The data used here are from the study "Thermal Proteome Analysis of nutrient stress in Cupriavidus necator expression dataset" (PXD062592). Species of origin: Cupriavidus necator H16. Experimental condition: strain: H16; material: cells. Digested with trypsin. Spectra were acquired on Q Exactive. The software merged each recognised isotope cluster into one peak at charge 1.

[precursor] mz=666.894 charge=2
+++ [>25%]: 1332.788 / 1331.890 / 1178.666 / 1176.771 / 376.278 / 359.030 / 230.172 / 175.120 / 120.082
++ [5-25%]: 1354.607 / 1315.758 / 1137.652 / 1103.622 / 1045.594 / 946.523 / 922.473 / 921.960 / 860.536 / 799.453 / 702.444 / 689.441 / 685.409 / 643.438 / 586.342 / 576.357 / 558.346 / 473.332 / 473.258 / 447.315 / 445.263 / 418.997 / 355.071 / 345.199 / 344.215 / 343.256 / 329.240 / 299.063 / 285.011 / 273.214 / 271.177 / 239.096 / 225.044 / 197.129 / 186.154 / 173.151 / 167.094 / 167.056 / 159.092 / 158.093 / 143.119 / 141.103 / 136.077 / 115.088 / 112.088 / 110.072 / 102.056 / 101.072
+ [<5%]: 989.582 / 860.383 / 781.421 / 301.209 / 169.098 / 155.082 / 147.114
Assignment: [TMT6plex]-NEIVNFVLR (very high, 99%)
Molecular formula: C58[13C]4H102N15[15N]O16 | Monoisotopic mass: 1331.7764 Da | Intensity explained: 41% | Bond coverage: 8 of 8 | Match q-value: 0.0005 | Protein's organism: Cupriavidus necator
Annotated peaks: 102.056 (E immonium) | 112.088 (R-17 immonium) | 120.082 (F immonium) | 158.093 (y1-17) | 175.120 (y1) | 230.172 (tag ion) | 271.177 (y2-17) | 344.215 (b1) | 445.263 (a2) | 473.258 (b2) | 558.346 (a3) | 586.342 (b3) | 685.409 (b4) | 799.453 (b5) | 860.536 (y7) | 946.523 (b6) | 989.582 (y8) | 1045.594 (b7) | 1332.788 (precursor)